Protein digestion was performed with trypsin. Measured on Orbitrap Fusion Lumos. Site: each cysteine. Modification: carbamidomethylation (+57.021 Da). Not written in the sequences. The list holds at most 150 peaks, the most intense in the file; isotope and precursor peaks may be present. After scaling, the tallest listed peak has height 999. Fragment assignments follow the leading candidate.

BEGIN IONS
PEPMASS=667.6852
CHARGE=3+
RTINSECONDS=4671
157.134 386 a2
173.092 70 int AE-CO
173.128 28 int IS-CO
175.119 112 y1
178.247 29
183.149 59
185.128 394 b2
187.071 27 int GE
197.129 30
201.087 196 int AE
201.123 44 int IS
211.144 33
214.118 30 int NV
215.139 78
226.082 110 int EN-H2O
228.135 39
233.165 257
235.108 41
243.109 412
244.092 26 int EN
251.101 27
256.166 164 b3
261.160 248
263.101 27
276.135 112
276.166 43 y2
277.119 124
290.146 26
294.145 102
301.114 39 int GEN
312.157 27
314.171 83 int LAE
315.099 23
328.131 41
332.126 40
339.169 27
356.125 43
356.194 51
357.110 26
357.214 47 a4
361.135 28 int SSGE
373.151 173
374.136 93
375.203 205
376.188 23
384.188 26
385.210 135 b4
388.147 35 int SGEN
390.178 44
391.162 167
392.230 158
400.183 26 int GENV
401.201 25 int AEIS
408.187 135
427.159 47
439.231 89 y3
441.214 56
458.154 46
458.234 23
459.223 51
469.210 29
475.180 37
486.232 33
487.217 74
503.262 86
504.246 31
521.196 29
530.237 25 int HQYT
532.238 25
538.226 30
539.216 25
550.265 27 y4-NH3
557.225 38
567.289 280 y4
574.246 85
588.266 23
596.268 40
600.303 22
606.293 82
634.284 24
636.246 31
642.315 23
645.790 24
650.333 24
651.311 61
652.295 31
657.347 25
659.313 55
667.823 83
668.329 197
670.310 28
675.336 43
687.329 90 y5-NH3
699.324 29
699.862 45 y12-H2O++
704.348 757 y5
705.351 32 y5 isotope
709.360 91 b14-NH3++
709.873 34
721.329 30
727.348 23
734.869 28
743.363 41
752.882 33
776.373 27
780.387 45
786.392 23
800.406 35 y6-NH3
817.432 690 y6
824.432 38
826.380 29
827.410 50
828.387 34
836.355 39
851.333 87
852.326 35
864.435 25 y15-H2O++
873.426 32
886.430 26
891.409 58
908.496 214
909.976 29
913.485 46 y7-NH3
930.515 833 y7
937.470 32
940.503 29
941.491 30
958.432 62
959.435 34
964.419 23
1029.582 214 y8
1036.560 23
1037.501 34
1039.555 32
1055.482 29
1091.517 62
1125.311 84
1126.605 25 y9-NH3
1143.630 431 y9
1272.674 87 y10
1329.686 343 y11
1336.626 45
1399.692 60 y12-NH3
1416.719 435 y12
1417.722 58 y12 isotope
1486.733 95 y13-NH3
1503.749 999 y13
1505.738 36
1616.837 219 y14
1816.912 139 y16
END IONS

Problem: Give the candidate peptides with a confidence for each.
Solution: ALAEISSGENVLLHQYTR
Est. probability: 99%